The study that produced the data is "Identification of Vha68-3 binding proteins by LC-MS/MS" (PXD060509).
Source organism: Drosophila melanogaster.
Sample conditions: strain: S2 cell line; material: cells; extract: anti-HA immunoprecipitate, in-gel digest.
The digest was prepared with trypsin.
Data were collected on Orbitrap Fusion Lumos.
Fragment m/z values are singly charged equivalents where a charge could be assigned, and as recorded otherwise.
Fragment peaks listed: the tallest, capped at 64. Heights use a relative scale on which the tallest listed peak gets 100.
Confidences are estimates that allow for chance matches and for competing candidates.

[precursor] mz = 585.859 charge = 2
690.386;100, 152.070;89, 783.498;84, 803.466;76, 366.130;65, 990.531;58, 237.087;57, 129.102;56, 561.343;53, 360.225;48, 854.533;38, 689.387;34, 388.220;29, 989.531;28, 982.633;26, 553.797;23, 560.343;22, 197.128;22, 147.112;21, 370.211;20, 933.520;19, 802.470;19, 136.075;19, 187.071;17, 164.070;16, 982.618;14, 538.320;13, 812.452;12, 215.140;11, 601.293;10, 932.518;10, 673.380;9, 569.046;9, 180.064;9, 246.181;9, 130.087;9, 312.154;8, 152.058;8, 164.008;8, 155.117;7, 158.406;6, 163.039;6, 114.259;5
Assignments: y1 (147.112), y2 (246.181), y7 (783.498), y8 (854.533), y9 (982.633), b4 (388.220), b8 (812.452), y1-H2O (129.102), y1-NH3 (130.087), b4-H2O (370.211), a4 (360.225), internal PVIDL (538.320)
Likeliest peptide: STKAPVIDLVK
Match probability: 99%
PTMs: none
Calculated monoisotopic mass: 1169.7020 Da
Intensity explained: 30%
Bonds covered: 6 of 10
Measured neutral mass: 1169.703 Da